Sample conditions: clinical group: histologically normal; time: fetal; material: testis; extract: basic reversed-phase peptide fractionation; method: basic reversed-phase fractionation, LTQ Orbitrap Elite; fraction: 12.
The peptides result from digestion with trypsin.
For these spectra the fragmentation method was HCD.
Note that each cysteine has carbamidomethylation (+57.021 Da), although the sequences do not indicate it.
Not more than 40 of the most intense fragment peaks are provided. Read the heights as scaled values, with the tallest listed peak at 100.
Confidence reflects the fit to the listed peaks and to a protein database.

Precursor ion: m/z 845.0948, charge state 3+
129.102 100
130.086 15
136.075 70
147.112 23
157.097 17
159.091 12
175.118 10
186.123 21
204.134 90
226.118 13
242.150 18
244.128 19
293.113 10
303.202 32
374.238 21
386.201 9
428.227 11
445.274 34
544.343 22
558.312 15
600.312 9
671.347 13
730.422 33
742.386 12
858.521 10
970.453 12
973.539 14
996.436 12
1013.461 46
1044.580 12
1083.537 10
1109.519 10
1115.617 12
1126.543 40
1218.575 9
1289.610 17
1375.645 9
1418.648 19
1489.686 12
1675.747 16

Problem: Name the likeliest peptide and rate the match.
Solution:
1. [Carbamyl]-LQDNVREDLYEAADKWVAAVGK (99%)

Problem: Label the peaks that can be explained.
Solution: 147.112 is y(1); 204.134 is y(2); 303.202 is y(3); 374.238 is y(4); 445.274 is y(5); 544.343 is y(6); 730.422 is y(7); 858.521 is y(8); 973.539 is y(9); 1044.580 is y(10); 1115.617 is y(11); 558.312 is y(11)(2+); 157.097 is b(1); 1013.461 is b(8); 1126.543 is b(9); 1289.610 is b(10); 1418.648 is b(11); 1489.686 is b(12); 1675.747 is b(14); 130.086 is y(1)-NH3; 186.123 is y(2)-H2O; 996.436 is b(8)-NH3; 1109.519 is b(9)-NH3; 129.102 is a(1); 242.150 is VAA internal; 244.128 is DK internal; 293.113 is YE internal; 386.201 is AADK internal; 428.227 is WVAA internal; 136.075 is Imm-Y; 159.091 is Imm-W

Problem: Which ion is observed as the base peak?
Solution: At m/z 129.102 the ion is a(1), which denotes the first residue (L), charge 1+, minus CO.

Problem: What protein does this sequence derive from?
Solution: Prostaglandin E synthase 2 (PTGES2, Q9H7Z7), residues 299 to 320.

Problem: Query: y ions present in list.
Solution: y1, y2, y3, y4, y5, y6, y7, y8, y9, y10 and y11.

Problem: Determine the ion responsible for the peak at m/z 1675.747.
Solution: Assignment for m/z 1675.747: b(14), i.e. the first 14 residues (LQDNVREDLYEAAD), charge 1+.